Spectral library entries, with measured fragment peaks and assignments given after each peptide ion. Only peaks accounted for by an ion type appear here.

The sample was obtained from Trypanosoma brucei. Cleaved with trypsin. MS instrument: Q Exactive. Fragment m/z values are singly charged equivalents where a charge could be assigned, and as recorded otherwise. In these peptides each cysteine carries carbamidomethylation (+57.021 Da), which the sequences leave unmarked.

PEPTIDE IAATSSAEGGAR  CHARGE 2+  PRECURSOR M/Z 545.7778
(115.087 2) internal AA-28
(143.082 2) internal AA
(145.097 6) internal AT-28
(157.134 47) a2
(158.092 2) y1-17
(173.093 10) internal AT
(175.119 15) y1
(185.129 80) b2
(226.119 1) internal AAT-18
(244.130 4) internal AAT
(256.166 15) b3
(303.177 2) y3
(360.200 23) y4
(418.195 2) y9^2
(480.234 2) y11-18^2
(489.240 15) y5
(560.282 21) y6
(647.310 39) y7
(734.343 77) y8
(817.379 2) y9-18
(835.391 66) y9
(888.417 19) y10-18
(906.428 100) y10
(959.454 4) y11-18
(977.464 48) y11
Match confidence: near certain

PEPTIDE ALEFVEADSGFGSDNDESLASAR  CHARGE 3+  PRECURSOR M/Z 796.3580
(120.081 92) immonium F
(157.134 64) a2
(175.119 55) y1
(185.129 71) b2
(246.157 19) y2
(314.171 48) b3
(333.188 59) y3
(404.227 80) y4
(461.239 28) b4
(517.310 35) y5
(604.343 100) y6
(733.385 55) y7
(848.412 50) y8
(1164.520 19) y11
(1221.538 51) y12
Match confidence: near certain